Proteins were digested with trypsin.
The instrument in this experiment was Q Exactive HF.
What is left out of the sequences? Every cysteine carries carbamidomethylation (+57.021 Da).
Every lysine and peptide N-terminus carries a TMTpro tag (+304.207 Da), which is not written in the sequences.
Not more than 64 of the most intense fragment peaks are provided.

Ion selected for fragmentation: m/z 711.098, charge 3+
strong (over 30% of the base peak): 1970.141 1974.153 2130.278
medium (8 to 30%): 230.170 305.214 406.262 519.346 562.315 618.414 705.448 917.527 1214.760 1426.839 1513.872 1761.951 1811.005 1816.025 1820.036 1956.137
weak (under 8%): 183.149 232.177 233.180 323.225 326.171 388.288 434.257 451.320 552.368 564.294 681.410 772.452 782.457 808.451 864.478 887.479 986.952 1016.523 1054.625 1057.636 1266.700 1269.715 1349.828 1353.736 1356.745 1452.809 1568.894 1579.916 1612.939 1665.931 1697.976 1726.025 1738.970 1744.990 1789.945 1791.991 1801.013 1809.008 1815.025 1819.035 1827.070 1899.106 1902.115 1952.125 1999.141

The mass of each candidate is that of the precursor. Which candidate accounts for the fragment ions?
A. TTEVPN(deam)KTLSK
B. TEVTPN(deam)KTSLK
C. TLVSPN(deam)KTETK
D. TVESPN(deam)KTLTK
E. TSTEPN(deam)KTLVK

Answer: C, TLVSPN(deam)KTETK. Matches among the b and y ions: 3 for A, 3 for B, 16 for C, 5 for D and 3 for E.

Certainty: firm, 99%
Ions assigned:
305.214  cleaved tag
406.262  b(1)
451.320  y(1)
519.346  b(2)
552.368  y(2)
618.414  b(3)
681.410  y(3)
705.448  b(4)
782.457  y(4)
917.527  b(6)
1214.760  y(5)
1349.828  b(7)
1426.839  y(7)
1513.872  y(8)
1579.916  b(9)
1612.939  y(9)
1726.025  y(10)